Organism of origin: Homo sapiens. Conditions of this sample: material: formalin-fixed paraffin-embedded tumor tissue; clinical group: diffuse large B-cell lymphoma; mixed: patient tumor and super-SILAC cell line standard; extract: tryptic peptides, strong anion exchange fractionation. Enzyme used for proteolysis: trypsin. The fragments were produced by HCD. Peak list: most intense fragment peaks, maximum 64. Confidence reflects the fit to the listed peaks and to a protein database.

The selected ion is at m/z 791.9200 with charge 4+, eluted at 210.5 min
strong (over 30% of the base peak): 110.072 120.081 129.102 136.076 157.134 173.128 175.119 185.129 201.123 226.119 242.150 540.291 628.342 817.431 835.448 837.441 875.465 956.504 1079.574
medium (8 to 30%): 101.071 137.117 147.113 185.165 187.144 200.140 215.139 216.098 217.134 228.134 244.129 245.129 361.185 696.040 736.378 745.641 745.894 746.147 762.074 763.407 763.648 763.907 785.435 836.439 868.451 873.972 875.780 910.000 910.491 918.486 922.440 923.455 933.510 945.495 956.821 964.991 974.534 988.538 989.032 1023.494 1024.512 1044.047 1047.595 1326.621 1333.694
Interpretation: IALDKN[+0.9840]PETRPSAAQLLEHPFVSSITSNK
Match probability: 35%
Next best: IALDKNPETRPSAAQ[+0.9840]LLEHPFVSSITSNK 30%; IALDKNPETRPSAAQLLEHPFVSSITSNK at M+1 20%
Source protein: Serine/threonine-protein kinase 10 (STK10, O94804)
Marked peaks (first sequence): 101.071 = immonium Q, 110.072 = immonium H, 120.081 = immonium F, 129.102 = y1-H2O, 147.113 = y1, 157.134 = a2, 185.129 = b2, 244.129 = y2-NH3, 540.291 = y10 2+, 696.040 = b19 3+, 736.378 = y7, 745.894 = y27 4+, 746.147 = y27 4+ isotope, 763.648 = y28 4+, 817.431 = y8-H2O, 835.448 = y8, 868.451 = b24 3+, 875.465 = y24 3+, 910.491 = b17 2+, 956.504 = y26 3+, 964.991 = y18 2+, 1079.574 = y10